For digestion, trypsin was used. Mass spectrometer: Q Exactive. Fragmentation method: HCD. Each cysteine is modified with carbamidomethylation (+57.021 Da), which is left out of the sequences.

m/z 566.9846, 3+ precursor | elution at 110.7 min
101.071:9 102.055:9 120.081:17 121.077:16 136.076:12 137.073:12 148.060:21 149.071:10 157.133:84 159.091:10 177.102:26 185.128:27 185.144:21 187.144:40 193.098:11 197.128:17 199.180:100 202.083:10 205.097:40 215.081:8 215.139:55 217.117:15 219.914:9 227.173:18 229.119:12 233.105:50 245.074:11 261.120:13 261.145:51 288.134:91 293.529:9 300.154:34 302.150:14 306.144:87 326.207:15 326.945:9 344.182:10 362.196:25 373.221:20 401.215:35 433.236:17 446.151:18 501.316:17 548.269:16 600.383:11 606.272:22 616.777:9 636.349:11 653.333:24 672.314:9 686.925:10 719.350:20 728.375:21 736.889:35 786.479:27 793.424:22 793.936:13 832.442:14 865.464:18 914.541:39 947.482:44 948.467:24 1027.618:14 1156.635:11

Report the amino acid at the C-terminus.
K = lysine.

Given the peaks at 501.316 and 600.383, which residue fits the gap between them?
For a gap of 99.067, the match is valine (V), with residue mass 99.068.

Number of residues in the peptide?
15 residues.

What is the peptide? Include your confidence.
IINSDEIQSVVRPTK
Probability: 99%

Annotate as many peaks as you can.
199.18 [a2], 914.54 [y8], 736.89 [y13++], 786.48 [y7], 793.42 [y14++], 728.38 [y13-NH3++], 227.17 [b2], 446.15 [internal NSDE], 501.32 [y4], 1027.62 [y9], 600.38 [y5], 636.35 [y11++], 672.31 [b6], 102.06 [E immonium], 101.07 [Q immonium]
Further peaks fit a co-eluting peptide: AIDLIDEAGSK [z=2] - 185.13 [b2], 300.15 [b3], 606.27 [y6], 719.35 [y7], 832.44 [y8]